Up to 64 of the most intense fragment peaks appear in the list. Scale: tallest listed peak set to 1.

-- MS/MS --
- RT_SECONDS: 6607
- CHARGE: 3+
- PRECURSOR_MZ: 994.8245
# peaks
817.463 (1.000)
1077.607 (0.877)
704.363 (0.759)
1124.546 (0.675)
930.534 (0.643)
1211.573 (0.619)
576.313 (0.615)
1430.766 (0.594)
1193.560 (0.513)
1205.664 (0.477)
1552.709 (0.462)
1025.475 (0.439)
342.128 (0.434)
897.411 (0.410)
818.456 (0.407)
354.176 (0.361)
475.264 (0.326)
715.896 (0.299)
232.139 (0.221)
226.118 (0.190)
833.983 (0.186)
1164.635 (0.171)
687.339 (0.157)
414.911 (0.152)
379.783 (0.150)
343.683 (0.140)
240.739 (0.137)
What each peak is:
226.12,int. PGA
232.14,y2
342.13,int. PED
343.68,y7-H2O++
354.18,int. PGAQ
475.26,y5
576.31,y6
687.34,y7-NH3
704.36,y7
715.90,y14++
817.46,y8
897.41,b8
930.53,y9
1025.48,b9
1077.61,y10
1124.55,b10
1193.56,b11-H2O
1205.66,y11
1211.57,b11
1430.77,y14
1552.71,b14
Peptide call: GLTMLDHEQVSPEDPGAQFLIQTGSVGR
Assignment confidence: probable
Modifications: none
Cleavages seen: 13 of 27
Protein match: SUMO-activating enzyme subunit 1 (Sae1, Q9R1T2)
Position in protein: 66-93
Measured neutral mass: 2981.452 Da

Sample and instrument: This one is from Mus musculus. Peptides were produced with trypsin as the protease. Peptides were fragmented with HCD and the spectra were recorded on Orbitrap Exploris 480.